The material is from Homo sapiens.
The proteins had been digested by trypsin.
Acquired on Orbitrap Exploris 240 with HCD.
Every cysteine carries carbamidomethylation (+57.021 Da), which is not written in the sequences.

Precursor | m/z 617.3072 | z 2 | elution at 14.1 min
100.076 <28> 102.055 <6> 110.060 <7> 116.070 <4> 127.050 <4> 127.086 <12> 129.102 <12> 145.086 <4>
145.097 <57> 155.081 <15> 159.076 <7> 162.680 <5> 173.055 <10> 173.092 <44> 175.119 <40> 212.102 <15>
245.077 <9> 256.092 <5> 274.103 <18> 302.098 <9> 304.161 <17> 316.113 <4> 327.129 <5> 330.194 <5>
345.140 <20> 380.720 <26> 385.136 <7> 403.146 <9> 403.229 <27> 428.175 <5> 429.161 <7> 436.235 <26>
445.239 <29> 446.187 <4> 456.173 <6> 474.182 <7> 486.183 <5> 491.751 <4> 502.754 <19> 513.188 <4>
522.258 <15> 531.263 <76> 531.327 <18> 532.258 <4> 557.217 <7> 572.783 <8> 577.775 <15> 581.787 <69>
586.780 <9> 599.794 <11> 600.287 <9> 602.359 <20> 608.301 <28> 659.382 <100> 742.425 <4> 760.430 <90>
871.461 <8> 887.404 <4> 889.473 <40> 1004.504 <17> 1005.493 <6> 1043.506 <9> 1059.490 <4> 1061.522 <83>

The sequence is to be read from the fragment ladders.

The precursor has m/z 617.3072 and charge 2+, which gives a neutral mass of 1232.600 Da.

y ladder (C-terminus first), start = water + proton (19.018):
y1 175.119: +156.101 = R
y2 304.161: +129.042 = E
y3 403.229: +99.068 = V
y4 531.327: +128.098 = K
y5 602.359: +71.032 = A
y6 659.382: +57.023 = G
y7 760.430: +101.048 = T
y8 889.473: +129.043 = E
y9 1004.504: +115.031 = D
y10 1061.522: +57.018 = G
Intact peptide (MH+) less the final y ion: 172.09 = a gap, perhaps A + T

Series: b; read from: N-terminus; start: a proton (1.007):
b2 173.092: +172.085 = a gap, perhaps A + T
b4 345.140: +172.048 = a gap, perhaps D + G
b5 474.182: +129.042 = E
b? 1059.490: +585.308 = a gap of unknown composition
What is left from the last b ion to MH+ less water: 156.11 = R

Result: {172.085}GDETGAKVER, incomplete where a mass is shown.

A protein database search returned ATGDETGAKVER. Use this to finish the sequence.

AT accounts for the 172.085 gap (calc. 172.085).
Its calculated mass is 1232.600 Da, and the precursor gives 1232.600.

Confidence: 99%
Fragment assignments: y6 at 659.382, y7 at 760.430, y10 at 1061.522, y10++ at 531.263, y11++ at 581.787, a2 at 145.097, b2 at 173.092, y1 at 175.119, y8 at 889.473, y8++ at 445.239, p-H2O++ at 608.301, y3 at 403.229, y7++ at 380.720, y8-H2O++ at 436.235, y5 at 602.359, b4 at 345.140, y9++ at 502.754, y4 at 531.327, internal TGD at 274.103, y2 at 304.161, y9 at 1004.504, b2-H2O at 155.081, y10-H2O++ at 522.258, b3-H2O at 212.102, internal GD at 173.055, internal DE at 245.077, y10-H2O at 1043.506, internal TGDE at 403.146, internal GDE at 302.098, y11-H2O++ at 572.783, y8-H2O at 871.461, internal TG at 159.076, b5 at 474.182, b6-H2O at 557.217, imm(E) at 102.055, b5-H2O at 456.173, b4-H2O at 327.129, y6++ at 330.194, internal TGD-H2O at 256.092, b11 at 1059.490, y7-H2O at 742.425, a5 at 446.187